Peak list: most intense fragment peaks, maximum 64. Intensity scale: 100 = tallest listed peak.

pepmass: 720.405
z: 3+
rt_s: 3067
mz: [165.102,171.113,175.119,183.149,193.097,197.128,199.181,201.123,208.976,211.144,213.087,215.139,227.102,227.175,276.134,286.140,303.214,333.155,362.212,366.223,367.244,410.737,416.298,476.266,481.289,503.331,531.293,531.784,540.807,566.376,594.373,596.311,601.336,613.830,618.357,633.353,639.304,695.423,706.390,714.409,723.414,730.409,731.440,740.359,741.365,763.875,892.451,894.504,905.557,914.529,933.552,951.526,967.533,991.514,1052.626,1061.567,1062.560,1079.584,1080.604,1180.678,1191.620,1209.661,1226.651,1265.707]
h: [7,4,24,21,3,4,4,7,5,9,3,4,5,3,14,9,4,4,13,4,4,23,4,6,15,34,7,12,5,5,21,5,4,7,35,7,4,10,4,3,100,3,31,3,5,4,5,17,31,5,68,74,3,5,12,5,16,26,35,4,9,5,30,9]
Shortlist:
1) RPINLEPIFQGYIDSLKR [99%]
Formula: C99H159N27O27
Backbone bonds with an ion: 15 of 17
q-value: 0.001
Protein: Keratin, type II cytoskeletal 2 epidermal (KRT2, P35908)
Location: 221-238
Measured neutral mass: 2158.193 Da
Cleavage: one end was not made by the enzyme
Ions assigned: b6 (723.414), y8 (951.526), b8 (933.552), y5 (618.357), y4 (503.331), y6 (731.440), a8 (905.557), y10 (1226.651), y9 (1079.584), y1 (175.119), b7^2 (410.737), b5 (594.373), PI-CO internal (183.149), y7 (894.504), y9-NH3 (1062.560), b4 (481.289), FQ internal (276.134), b6^2 (362.212), y9-NH3^2 (531.784), a6 (695.423), b11 (1265.707), PI internal (211.144), SL internal (201.123), b11^2 (633.353), y10^2 (613.830), y9-H2O^2 (531.293), y8^2 (476.266), a5 (566.376), y9-H2O (1061.567), EP internal (227.102), b3 (367.244), b6-NH3 (706.390), FQG internal (333.155), y5-NH3 (601.336), y6^2 (366.223), y2 (303.214), y3 (416.298)

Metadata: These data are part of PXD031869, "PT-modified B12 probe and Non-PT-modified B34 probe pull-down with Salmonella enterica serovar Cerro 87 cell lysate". The biological source of the sample is Salmonella enterica subsp. enterica serovar Cerro. Pull-down of proteins from Salmonella enterica serovar Cerro 87 lysate using biotinylated DNA probes with or without phosphorothioate (PT) modification. The design compares proteins bound to the PT-modified probe (B12) with those bound to the non-PT probe (B34), which has the same sequence. The sample: strain: Cerro 87; material: cell lysate pull-down; medium: LB; treatment: PT-modified DNA probe B12 pull-down. Digested with trypsin. Tandem mass spectra were obtained on Q Exactive.